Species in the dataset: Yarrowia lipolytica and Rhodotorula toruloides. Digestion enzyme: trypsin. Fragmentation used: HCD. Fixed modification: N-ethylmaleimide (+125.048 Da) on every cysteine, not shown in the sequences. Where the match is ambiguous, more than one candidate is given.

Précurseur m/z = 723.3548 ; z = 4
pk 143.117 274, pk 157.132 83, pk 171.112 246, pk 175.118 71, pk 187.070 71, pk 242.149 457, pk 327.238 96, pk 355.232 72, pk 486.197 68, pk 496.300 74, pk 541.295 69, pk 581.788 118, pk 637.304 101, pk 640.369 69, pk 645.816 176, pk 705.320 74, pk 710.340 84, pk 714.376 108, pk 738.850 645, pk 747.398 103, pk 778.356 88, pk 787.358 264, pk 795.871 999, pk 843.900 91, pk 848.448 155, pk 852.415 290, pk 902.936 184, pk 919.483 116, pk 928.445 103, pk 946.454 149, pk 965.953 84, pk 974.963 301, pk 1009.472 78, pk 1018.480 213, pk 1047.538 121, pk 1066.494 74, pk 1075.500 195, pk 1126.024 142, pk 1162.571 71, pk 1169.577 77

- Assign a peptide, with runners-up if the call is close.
  GLAIGEVTNSGSTLNGEQDQATGGHALHR
Estimated confidence: very strong, 99%
Other candidates: -

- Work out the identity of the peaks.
    143.12 a2
  171.11 b2
  175.12 y1
  187.07 internal-GE
  242.15 b3
  327.24 a4
  355.23 b4
  496.30 y4
  541.30 b6
  581.79 y11++
  637.30 y12-NH3++
  640.37 b7
  645.82 y12++
  710.34 y13++
  738.85 y14++
  747.40 y7
  787.36 y15-NH3++
  795.87 y15++
  843.90 y16-NH3++
  848.45 y8
  852.42 y16++
  902.94 y17++
  919.48 y9
  946.45 y18++
  965.95 y19-H2O++
  974.96 y19++
  1009.47 y20-H2O++
  1018.48 y20++
  1047.54 y10
  1066.49 y21-H2O++
  1075.50 y21++
  1126.02 y22++
  1162.57 y11
  1169.58 b13-H2O

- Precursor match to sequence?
  The theoretical value, m/z 723.3564, yields a relative error of -2.2 ppm.

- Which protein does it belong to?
  BY PROTMAP: gi|472587362|gb|EMS24861.1| cellular morphogenesis-related protein [Rhodosporidium toruloides NP11] gi|647401291|emb|CDR47422.1| RHTO0S14e03532g1_1 [Rhodosporidium toruloides] (FGENESH: predicted gene_2.645, A0A0K3CAP3, Rhodotorula toruloides), residues 710 to 738 (not unique: other genes encoding it, 1).

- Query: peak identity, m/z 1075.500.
  The ion y21++ gives the peak at m/z 1075.500; it corresponds to the last 21 residues (NSGSTLNGEQDQATGGHALHR), charge 2+.

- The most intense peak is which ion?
  The ion y15++ gives the peak at m/z 795.871; it corresponds to the last 15 residues (NGEQDQATGGHALHR), charge 2+.